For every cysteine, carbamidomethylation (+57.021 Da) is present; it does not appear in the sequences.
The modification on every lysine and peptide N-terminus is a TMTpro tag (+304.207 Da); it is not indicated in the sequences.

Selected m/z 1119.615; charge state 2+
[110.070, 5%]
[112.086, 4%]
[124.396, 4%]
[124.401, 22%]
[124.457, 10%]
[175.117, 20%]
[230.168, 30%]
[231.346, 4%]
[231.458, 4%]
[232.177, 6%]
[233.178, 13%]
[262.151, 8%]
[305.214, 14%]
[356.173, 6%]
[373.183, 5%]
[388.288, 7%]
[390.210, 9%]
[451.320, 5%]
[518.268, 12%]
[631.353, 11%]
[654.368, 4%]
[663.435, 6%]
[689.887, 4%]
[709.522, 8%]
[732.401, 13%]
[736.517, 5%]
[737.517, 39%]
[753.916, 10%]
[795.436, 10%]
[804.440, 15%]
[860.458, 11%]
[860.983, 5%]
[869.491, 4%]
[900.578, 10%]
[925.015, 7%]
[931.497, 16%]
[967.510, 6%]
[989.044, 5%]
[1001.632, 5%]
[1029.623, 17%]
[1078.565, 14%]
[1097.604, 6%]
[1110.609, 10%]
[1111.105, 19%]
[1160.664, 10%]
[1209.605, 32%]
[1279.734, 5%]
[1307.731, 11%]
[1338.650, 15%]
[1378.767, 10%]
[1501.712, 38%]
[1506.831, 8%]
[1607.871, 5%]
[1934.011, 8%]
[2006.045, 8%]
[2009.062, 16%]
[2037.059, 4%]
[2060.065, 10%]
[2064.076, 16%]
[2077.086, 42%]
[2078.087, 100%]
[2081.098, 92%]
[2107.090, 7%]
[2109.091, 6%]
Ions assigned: y1 +R 175.117, y2 +S 262.151, y3 +Q 390.210, y4 +Q 518.268, y5 +L 631.353, y6 +T 732.401, y7 +Q 860.458, y8 +A 931.497, y9 +F 1078.565, y10 +M 1209.605, y11 +E 1338.650, y12 +Y 1501.712, b1 +K 737.517, b2 +Y 900.578, b3 +E 1029.623, b4 +M 1160.664, b5 +F 1307.731, b6 +A 1378.767, b6++ 689.887, b7 +Q 1506.831, b7++ 753.916, b8 +T 1607.871, b8++ 804.440, b9++ +L 860.983, b10++ +Q 925.015, b11++ +Q 989.044, y3-NH3 373.183, b8-H2O++ 795.436, a1 709.522, a3 1001.632, a5 1279.734, parent-H2O++ 1110.609, parent-NH3++ 1111.105, imm R-NH3 112.086, intact tag 305.214
Match: KYEMFAQTLQQSR
Probability correct: 0.99
Could also be: none
Elemental formula: C87[13C]14H162N22[15N]4O28S | Theoretical neutral mass: 2237.2124 Da | Matched intensity: 49% | Residues whose order the peaks leave open: none

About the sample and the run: The sample: organism: Homo sapiens; influenza A virus; strain: A549; material: cells; fraction: F14. Proteins were proteolysed with trypsin. Acquired with HCD fragmentation.